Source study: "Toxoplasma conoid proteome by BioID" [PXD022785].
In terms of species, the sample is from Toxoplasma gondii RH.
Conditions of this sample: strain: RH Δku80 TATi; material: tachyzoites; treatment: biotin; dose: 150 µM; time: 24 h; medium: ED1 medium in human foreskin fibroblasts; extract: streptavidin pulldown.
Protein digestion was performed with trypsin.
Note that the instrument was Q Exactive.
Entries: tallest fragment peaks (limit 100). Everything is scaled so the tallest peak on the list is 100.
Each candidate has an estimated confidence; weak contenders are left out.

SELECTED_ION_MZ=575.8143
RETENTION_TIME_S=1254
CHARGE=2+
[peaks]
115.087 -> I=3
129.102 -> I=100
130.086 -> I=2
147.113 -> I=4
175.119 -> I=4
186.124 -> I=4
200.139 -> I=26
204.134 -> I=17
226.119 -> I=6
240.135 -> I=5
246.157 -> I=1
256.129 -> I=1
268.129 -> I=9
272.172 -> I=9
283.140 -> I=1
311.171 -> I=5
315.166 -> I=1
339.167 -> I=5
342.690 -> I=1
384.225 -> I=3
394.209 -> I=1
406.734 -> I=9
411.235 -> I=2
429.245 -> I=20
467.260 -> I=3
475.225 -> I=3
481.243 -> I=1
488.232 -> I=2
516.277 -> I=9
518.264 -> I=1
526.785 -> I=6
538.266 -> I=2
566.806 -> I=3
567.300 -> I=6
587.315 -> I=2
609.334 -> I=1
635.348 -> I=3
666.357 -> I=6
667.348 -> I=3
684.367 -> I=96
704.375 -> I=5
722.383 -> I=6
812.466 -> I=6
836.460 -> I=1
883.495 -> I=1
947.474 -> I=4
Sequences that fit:
#1 [Gln->pyro-Glu]-QGVAKPASPQGK, 99%
Molecular formula: C50H83N15O16
Precursor mass error: -0.2 ppm
Matched intensity: 90%
Backbone bonds with an ion: 8 of 11
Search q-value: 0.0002
Protein match: Major facilitator superfamily domain-containing protein (BN1205_011117, V4Z712)
Protein positions: 57-68
Neutral mass: 1149.614 Da
Stretches of unproven order: Q1-V3, P9-Q10
Annotated peaks: y(1)-H2O+ (129.102), y(1)-NH3+ (130.086), y(1)+ (147.113), y(2)-H2O+ (186.124), internal-AK (200.139), y(2)+ (204.134), internal-PQ (226.119), a(3)+ (240.135), internal-PAS (256.129), b(3)+ (268.129), internal-PQG (283.140), a(4)+ (311.171), y(3)-NH3+ (315.166), b(4)+ (339.167), y(7)++ (342.690), internal-KPAS (384.225), y(8)++ (406.734), y(4)-H2O+ (411.235), y(4)+ (429.245), b(5)+ (467.260), internal-PASPQ (481.243), y(5)+ (516.277), internal-PASPQG (538.266), p-H2O++ (566.806), p-NH3++ (567.300), y(6)+ (587.315), b(7)+ (635.348), y(7)-H2O+ (666.357), y(7)+ (684.367), b(8)-H2O+ (704.375), b(8)+ (722.383), y(8)+ (812.466), y(9)+ (883.495)